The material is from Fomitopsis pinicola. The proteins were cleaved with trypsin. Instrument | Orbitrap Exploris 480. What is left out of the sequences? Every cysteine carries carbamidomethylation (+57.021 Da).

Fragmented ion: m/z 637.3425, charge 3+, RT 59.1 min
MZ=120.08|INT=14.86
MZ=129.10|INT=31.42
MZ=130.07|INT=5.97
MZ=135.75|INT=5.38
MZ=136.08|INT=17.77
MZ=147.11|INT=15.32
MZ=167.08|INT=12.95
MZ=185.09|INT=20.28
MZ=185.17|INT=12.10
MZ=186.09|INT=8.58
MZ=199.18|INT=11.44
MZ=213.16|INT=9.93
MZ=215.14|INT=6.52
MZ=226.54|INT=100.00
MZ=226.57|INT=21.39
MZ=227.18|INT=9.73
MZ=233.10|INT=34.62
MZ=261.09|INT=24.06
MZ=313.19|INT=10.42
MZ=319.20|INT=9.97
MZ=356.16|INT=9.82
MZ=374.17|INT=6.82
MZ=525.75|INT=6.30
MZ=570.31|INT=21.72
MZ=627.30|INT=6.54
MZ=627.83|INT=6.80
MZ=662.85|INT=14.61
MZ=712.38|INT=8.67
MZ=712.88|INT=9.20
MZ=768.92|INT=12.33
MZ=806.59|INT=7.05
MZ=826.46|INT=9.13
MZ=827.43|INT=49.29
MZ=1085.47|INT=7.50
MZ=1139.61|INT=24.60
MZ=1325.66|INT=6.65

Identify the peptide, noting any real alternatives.
EMIIVANPSKPFTYTAK
Assignment confidence: confident

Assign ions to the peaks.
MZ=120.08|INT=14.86 [imm. F]
MZ=129.10|INT=31.42 [y1-H2O]
MZ=130.07|INT=5.97 [unknown]
MZ=135.75|INT=5.38 [unknown]
MZ=136.08|INT=17.77 [imm. Y]
MZ=147.11|INT=15.32 [y1]
MZ=167.08|INT=12.95 [int(PS-H2O)]
MZ=185.09|INT=20.28 [int(PS)]
MZ=185.17|INT=12.10 [int(IV-CO)]
MZ=186.09|INT=8.58 [int(AN)]
MZ=199.18|INT=11.44 [int(II-CO)]
MZ=213.16|INT=9.93 [int(IV)]
MZ=215.14|INT=6.52 [unknown]
MZ=226.54|INT=100.00 [unknown]
MZ=226.57|INT=21.39 [unknown]
MZ=227.18|INT=9.73 [int(II)]
MZ=233.10|INT=34.62 [a2]
MZ=261.09|INT=24.06 [b2]
MZ=313.19|INT=10.42 [int(PSK)]
MZ=319.20|INT=9.97 [y3]
MZ=356.16|INT=9.82 [b3-H2O]
MZ=374.17|INT=6.82 [b3]
MZ=525.75|INT=6.30 [unknown]
MZ=570.31|INT=21.72 [y10++]
MZ=627.30|INT=6.54 [unknown]
MZ=627.83|INT=6.80 [unknown]
MZ=662.85|INT=14.61 [y12++]
MZ=712.38|INT=8.67 [y13++]
MZ=712.88|INT=9.20 [y13++ isotope]
MZ=768.92|INT=12.33 [y14++]
MZ=806.59|INT=7.05 [unknown]
MZ=826.46|INT=9.13 [unknown]
MZ=827.43|INT=49.29 [y7]
MZ=1085.47|INT=7.50 [unknown]
MZ=1139.61|INT=24.60 [y10]
MZ=1325.66|INT=6.65 [unknown]

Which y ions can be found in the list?
y1, y3, y7, y10, y12, y13 and y14.

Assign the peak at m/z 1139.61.
Peak at m/z 1139.61, assigned y10: the last 10 residues (PSKPFTYTAK), charge 1+.